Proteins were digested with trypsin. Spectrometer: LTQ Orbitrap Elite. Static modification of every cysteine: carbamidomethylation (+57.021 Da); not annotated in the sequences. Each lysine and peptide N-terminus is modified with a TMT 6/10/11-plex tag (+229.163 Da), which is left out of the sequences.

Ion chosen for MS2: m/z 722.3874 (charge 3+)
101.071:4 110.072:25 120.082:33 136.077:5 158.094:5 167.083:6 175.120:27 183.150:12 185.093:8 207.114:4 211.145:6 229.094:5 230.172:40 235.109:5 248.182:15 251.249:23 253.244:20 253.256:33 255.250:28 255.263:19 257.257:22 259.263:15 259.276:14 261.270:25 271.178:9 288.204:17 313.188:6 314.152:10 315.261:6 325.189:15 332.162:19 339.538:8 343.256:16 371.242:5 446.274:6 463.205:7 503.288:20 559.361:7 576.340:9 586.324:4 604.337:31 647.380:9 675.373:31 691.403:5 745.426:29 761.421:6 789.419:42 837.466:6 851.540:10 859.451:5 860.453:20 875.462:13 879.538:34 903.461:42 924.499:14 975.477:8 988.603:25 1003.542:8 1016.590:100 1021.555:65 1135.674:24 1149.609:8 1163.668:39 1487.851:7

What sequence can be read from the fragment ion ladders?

The neutral mass is 2164.140 Da for the 3+ precursor at m/z 722.3874.

y ions: C-terminus first, starting mass water plus a proton (19.018):
y1 175.120: +156.102 = R
y2 288.204: +113.084 = L/I
y4 446.274: +158.070 = possibly A + S, or G + T (order not shown)
y5 559.361: +113.087 = L/I
y7 837.466: +278.105 = possibly D + Y, or F + M (order not shown)
y8 924.499: +87.033 = S
y9 1021.555: +97.056 = P
y10 1149.609: +128.054 = Q
MH+ exceeds the last y ion by 1015.54, corresponding to an unresolved gap

b-ion series, N-terminus onward, starting at 1.007 (a proton):
b1 343.256: +342.249 = L/I with the terminal +229.16
b2 503.288: +160.032 = C(+57.02)
b3 604.337: +101.049 = T
b4 675.373: +71.036 = A
b5 789.419: +114.046 = N
b6 903.461: +114.042 = N

Across the two ladders, b 903.461 to the complement of y 1149.609: 113.08 = L/I

Reading, N- to C-terminus: LCTANNLQPS[278.105]L[158.070]LR (unresolved stretches are given as masses). Each L may be isoleucine.

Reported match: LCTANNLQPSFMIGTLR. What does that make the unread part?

278.105: FM, 278.109 by calculation
158.070: GT, 158.069 by calculation
Whole peptide: calculated 2164.134 Da, measured 2164.140.

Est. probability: 99%
Peak identities: 175.120 y(1) +R | 288.204 y(2) +L | 446.274 y(4) +GT | 559.361 y(5) +I | 837.466 y(7) +FM | 924.499 y(8) +S | 1021.555 y(9) +P | 1149.609 y(10) +Q | 343.256 b(1) +L | 503.288 b(2) +C | 604.337 b(3) +T | 675.373 b(4) +A | 789.419 b(5) +N | 903.461 b(6) +N | 158.094 y(1)-17 | 271.178 y(2)-17 | 371.242 y(3)-18 | 1003.542 y(9)-18 | 586.324 b(3)-18 | 315.261 a(1) | 576.340 a(3) | 647.380 a(4) | 761.421 a(5) | 875.462 a(6) | 314.152 int(PSF-18) | 332.162 int(PSF) | 463.205 int(PSFM) | 101.071 imm. Q | 120.082 imm. F | 230.172 tag ion